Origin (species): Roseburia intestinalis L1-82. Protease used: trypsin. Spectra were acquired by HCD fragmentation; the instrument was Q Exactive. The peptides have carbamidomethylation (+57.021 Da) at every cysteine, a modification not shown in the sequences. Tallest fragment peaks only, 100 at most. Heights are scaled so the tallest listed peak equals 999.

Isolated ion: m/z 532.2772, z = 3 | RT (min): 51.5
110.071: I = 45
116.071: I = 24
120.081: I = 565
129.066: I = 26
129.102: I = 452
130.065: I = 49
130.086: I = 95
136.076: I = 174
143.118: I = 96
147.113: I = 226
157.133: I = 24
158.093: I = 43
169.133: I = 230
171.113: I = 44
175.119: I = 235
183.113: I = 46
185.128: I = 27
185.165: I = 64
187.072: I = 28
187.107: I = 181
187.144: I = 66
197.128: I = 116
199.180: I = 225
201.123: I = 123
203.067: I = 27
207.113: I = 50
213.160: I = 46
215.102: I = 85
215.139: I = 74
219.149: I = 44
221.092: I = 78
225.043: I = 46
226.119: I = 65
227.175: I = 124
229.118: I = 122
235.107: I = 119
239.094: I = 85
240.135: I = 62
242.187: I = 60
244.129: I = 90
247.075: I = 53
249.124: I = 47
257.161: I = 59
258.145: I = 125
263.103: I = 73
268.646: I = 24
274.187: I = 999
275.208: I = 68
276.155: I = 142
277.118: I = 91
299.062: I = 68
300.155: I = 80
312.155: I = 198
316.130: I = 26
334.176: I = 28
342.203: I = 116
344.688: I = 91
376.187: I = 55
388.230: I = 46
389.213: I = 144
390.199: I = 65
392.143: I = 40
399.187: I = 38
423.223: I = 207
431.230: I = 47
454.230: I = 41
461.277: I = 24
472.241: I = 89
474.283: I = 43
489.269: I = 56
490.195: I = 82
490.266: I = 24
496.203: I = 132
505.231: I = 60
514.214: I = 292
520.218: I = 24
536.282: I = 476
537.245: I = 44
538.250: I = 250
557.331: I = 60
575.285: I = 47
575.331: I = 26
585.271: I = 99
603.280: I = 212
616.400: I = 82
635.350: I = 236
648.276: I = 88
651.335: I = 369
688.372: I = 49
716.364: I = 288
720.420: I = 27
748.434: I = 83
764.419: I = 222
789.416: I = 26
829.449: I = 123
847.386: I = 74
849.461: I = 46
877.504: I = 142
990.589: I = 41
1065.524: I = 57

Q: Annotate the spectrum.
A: 274.187: y2, 120.081: immonium F, 536.282: y4, 514.214: internal PVDSD, 635.350: y5, 175.119: y1, 423.223: y7-H2O²⁺, 312.155: internal PVD, 136.076: immonium Y, 389.213: y3, 748.434: y6, 221.092: b2, 847.386: b8, 257.161: y2-NH3, 1065.524: y9, 431.230: b4, 158.093: y1-NH3, 399.187: internal PVDS, 334.176: b3, 268.646: y4²⁺

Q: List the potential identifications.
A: YGIPVDSDLVFDVR
Confidence: 99%
Could also be: none
Probably mixed in: MDDKLIIILDFEK, 3+, precursor 531.63. Ions: 147.113: y1, 247.075: b2, 276.155: y2, 490.195: b4, 538.250: y4, 603.280: b5, 651.335: y5, 716.364: b6, 764.419: y6, 829.449: b7, 877.504: y7, 990.589: y8